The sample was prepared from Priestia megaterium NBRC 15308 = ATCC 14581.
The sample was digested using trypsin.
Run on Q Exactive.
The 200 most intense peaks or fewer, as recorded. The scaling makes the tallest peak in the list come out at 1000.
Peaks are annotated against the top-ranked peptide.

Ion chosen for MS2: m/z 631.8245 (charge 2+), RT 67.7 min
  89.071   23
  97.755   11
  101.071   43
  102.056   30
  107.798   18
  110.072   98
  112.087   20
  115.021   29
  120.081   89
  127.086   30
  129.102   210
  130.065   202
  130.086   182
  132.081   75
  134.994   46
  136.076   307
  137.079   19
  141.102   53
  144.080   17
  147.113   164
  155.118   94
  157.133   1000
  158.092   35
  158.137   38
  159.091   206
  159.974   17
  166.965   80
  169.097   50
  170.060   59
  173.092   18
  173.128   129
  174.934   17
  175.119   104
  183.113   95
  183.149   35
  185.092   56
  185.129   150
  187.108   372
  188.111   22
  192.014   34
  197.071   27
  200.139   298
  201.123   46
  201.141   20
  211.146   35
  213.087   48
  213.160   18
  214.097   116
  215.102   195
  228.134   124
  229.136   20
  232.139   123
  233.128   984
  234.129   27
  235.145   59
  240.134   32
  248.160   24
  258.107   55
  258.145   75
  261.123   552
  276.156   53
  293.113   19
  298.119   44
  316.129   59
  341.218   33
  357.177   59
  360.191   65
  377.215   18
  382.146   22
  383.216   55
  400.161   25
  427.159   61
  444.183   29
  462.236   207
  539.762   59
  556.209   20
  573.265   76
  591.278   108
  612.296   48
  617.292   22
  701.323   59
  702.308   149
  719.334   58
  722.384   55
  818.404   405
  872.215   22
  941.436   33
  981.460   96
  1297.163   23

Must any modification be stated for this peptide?
No modification to report.

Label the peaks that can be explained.
101.071 immonium Q
102.056 immonium E
129.102 y1-H2O
130.086 y1-NH3
136.076 immonium Y
137.079 immonium Y M+1
147.113 y1
157.133 a2
158.137 a2 M+1
159.091 immonium W
185.129 b2
258.145 y2-H2O
276.156 y2
357.177 int VQE
360.191 int PYV
462.236 y3
539.762 y8(2+)
573.265 y4-H2O
591.278 y4
617.292 int PYVQE
701.323 y5-H2O
702.308 y5-NH3
719.334 y5
818.404 y6
981.460 y7

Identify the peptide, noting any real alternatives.
AIPYVQEWEK (prob. 99%)

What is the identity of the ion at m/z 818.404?
m/z 818.404 corresponds to y6, i.e. the last 6 residues (VQEWEK), charge 1+.

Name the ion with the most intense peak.
The peak at m/z 157.133 belongs to a2, i.e. the first 2 residues (AI), charge 1+, minus CO.